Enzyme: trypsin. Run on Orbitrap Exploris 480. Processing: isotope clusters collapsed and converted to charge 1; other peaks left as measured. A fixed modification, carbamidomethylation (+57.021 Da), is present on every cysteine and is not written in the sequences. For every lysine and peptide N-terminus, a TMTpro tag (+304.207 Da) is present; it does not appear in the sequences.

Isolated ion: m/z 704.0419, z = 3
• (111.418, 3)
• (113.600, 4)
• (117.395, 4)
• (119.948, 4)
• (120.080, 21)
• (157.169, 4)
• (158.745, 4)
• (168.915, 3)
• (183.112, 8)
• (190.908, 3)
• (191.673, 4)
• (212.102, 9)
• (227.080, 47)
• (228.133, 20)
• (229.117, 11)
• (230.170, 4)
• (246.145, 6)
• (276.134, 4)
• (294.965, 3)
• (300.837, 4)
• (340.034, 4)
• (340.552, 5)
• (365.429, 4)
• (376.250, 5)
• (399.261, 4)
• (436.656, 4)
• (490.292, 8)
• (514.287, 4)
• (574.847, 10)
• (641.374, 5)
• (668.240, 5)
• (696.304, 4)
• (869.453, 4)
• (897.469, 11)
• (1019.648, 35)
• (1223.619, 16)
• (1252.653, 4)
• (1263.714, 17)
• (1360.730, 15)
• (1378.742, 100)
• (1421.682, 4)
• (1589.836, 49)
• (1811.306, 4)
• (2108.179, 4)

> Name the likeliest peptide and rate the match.
AGGPKEDDPNFGAQV [high]

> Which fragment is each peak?
1378.742 = b8, 1589.836 = b10, 1019.648 = b5, 120.080 = imm F, 228.133 = y2-H2O, 1263.714 = b7, 1360.730 = b8-H2O, 897.469 = b12 2+, 229.117 = y2-NH3, 574.847 = b6 2+, 212.102 = internal PN, 490.292 = b3, 246.145 = y2, 376.250 = b1, 276.134 = internal FGA

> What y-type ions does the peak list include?
y2.

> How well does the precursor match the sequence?
m/z (calc) = 704.0402; error = +2.4 ppm.

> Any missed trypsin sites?
1 missed, following K5.

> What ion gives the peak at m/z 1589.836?
m/z 1589.836 represents b10, namely the first 10 residues (AGGPKEDDPN), charge 1+.